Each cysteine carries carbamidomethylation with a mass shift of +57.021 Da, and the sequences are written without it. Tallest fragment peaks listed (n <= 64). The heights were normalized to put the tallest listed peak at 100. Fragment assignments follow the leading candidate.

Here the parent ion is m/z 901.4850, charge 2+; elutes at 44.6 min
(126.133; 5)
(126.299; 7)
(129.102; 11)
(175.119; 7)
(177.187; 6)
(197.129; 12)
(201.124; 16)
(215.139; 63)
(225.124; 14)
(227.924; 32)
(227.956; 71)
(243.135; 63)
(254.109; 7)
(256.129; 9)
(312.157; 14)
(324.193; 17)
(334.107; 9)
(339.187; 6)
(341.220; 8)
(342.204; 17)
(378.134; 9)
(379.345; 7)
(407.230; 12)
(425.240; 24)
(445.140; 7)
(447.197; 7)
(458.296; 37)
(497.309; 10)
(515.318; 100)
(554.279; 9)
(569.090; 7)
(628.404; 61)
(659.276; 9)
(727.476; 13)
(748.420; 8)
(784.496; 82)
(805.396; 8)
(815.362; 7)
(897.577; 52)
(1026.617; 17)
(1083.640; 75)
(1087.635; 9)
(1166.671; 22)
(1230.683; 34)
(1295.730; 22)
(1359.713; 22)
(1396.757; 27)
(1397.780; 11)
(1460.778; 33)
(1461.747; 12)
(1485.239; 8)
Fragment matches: 129.102 (y1-H2O), 201.124 (VT internal), 215.139 (a2), 225.124 (b2-H2O), 243.135 (b2), 256.129 (GPT internal), 324.193 (b3-H2O), 334.107 (EM(ox)G internal), 342.204 (b3), 378.134 (TEM(ox) internal), 425.240 (b4-H2O), 458.296 (y4), 497.309 (y5-H2O), 515.318 (y5), 554.279 (b5-H2O), 628.404 (y6), 727.476 (y7), 784.496 (y8), 897.577 (y9), 1026.617 (y10), 1083.640 (y11), 1230.683 (y12), 1295.730 (y13-CH4SO), 1359.713 (y13), 1460.778 (y14)
ID: EIVTEM(ox)GELGVLGPTIK (99%)
Molecular formula: C79H136N18O27S
Precursor error: +0.6 ppm
Intensity explained: 71%
Bond coverage: 12 of 16
Neutral mass: 1800.955 Da
Stretches of unproven order: E1-I2, P14-K17

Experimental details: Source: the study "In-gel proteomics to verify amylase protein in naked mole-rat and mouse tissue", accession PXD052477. Organisms in this study: Mus musculus and Heterocephalus glaber. Sample details: extract: in-gel tryptic digest. The protease here was trypsin. The instrument in this experiment was Orbitrap Exploris 480; ions were fragmented by HCD.